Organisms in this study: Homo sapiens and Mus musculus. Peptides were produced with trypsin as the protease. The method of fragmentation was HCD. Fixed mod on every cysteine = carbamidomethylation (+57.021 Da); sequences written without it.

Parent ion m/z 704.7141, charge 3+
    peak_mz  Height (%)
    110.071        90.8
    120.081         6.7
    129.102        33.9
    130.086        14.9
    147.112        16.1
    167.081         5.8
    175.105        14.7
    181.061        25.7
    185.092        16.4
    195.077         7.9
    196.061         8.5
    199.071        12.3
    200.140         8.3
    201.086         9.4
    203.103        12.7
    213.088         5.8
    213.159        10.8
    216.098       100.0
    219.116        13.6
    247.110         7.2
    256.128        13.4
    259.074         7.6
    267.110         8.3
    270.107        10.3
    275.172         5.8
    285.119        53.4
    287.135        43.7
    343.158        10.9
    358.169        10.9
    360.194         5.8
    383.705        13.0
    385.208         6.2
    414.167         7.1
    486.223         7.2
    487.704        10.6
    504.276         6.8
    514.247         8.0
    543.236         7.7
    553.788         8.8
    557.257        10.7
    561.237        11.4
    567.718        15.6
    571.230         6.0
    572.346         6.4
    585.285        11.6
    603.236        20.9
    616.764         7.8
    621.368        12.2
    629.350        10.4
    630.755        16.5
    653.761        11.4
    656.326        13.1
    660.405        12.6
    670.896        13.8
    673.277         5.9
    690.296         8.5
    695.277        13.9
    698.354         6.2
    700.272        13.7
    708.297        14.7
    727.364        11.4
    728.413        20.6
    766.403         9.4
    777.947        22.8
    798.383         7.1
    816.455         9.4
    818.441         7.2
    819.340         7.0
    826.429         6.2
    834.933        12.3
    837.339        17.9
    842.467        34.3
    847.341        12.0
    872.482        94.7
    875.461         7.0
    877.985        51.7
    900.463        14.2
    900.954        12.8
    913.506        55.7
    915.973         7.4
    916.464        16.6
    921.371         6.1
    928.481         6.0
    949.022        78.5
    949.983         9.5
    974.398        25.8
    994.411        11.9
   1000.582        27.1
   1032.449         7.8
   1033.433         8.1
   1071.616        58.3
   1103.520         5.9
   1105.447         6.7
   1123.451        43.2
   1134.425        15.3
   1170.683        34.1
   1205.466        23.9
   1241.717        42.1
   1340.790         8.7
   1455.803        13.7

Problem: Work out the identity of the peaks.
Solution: 185.092 internal PD-CO; 199.071 b2-NH3; 200.140 internal AK; 201.086 internal AE; 213.088 internal PD; 216.098 b2; 270.107 b3-NH3; 287.135 b3; 343.158 internal AAAE; 358.169 b4; 385.208 internal VDVA; 514.247 internal PDLTS; 585.285 internal PDLTSA; 621.368 y12^2; 660.405 y6; 670.896 y13^2; 728.413 y14^2; 777.947 y15^2; 842.467 y16^2; 872.482 y8; 877.985 y17^2; 913.506 y18^2; 949.022 y19^2; 1000.582 y9; 1071.616 y10; 1170.683 y11; 1241.717 y12; 1340.790 y13; 1455.803 y14

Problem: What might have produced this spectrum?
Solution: SQAAAEVDVAVAKPDLTSALR, very high

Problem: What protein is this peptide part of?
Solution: Alpha-internexin (Ina, P46660, Mus musculus), residues 246 to 266.

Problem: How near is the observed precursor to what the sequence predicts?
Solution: The theoretical m/z is 704.7147, which gives an error of -0.8 ppm.

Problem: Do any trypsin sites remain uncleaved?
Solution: None present.